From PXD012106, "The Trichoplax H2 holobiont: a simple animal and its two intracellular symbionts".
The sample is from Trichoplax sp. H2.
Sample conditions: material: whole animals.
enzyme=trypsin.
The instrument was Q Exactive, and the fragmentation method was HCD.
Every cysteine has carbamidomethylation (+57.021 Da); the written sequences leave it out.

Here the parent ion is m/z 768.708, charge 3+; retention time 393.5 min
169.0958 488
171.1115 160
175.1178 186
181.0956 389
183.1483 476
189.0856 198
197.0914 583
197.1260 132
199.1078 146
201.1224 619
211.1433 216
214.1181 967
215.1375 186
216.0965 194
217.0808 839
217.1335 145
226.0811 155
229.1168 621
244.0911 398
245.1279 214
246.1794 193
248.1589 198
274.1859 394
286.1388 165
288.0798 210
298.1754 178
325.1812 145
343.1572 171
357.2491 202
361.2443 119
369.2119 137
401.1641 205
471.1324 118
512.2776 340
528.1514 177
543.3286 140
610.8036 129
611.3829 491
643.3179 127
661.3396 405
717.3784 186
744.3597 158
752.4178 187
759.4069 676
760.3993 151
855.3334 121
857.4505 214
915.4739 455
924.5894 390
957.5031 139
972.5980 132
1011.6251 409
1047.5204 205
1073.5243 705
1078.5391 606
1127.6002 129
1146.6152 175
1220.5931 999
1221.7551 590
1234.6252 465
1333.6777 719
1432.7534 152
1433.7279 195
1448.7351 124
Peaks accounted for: 246.1794 (y2); 512.2776 (y4); 643.3179 (y5); 744.3597 (y6); 857.4505 (y7); 1073.5243 (y9); 1220.5931 (y10); 610.8036 (y10++); 1333.6777 (y11); 1432.7534 (y12); 214.1181 (b2); 343.1572 (b3); 197.0914 (b2-NH3); 855.3334 (b8-NH3); 286.1388 (int. DGL); 288.0798 (int. DDG); 401.1641 (int. DDGL)
Leading candidate: VNEEDDGLVLFTDLTMHEVK
Estimated confidence: 99%
Alternatives: n/a
Mods: none | Elemental formula: C100H158N24O36S | Monoisotopic mass: 2303.0991 Da | Bonds covered: 11 of 19 | Protein: Transcription elongation factor SPT5 (TRIADDRAFT_32870, B3SBS3) | Position in protein: 320-339 | Precursor neutral mass: 2303.102 Da | Order not fixed by the main ion series: V1-N2, E4-L8, T12-D13, H17-E18, V19-K20